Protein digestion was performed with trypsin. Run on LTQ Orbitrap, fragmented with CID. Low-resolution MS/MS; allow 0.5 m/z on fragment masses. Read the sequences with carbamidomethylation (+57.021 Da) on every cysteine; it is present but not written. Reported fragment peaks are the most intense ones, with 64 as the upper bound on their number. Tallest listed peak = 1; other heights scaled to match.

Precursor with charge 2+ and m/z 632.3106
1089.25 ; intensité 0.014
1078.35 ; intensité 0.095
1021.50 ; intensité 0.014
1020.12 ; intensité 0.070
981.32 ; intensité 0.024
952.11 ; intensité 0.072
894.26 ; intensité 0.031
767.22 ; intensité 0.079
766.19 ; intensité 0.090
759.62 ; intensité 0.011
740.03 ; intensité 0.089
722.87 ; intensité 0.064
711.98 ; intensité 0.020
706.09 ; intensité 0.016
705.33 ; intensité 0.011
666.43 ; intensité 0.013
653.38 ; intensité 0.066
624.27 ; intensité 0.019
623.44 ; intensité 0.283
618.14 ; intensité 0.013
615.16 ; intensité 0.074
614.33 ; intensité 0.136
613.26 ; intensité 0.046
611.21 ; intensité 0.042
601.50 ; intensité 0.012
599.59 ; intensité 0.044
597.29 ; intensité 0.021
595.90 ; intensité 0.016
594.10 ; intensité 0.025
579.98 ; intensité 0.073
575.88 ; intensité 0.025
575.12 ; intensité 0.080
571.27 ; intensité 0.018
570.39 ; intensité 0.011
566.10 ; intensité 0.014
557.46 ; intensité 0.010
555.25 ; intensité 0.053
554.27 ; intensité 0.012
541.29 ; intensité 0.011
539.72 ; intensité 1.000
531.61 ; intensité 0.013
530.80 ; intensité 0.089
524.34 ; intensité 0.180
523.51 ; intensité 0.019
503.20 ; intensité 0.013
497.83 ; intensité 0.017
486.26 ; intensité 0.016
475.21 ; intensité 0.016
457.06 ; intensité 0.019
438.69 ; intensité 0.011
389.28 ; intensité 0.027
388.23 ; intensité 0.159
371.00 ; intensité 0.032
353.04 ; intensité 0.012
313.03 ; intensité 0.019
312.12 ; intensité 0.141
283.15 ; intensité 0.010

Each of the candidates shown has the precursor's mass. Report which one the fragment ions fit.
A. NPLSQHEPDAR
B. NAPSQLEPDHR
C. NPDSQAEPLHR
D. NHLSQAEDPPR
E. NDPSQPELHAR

B, peptide NAPSQLEPDHR. The matched b and y ions number 2 for A, 15 for B, 6 for C, 4 for D and 4 for E.

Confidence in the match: 99%
Explained peaks: 539.72 (y9 2+), 623.44 (prec-H2O 2+), 524.34 (y4), 312.12 (y2), 1078.35 (y9), 766.19 (y6), 530.80 (y9-H2O 2+), 740.03 (b7), 575.12 (y10 2+), 952.11 (b9), 611.21 (b6), 894.26 (y7), 594.10 (b6-NH3), 981.32 (y8)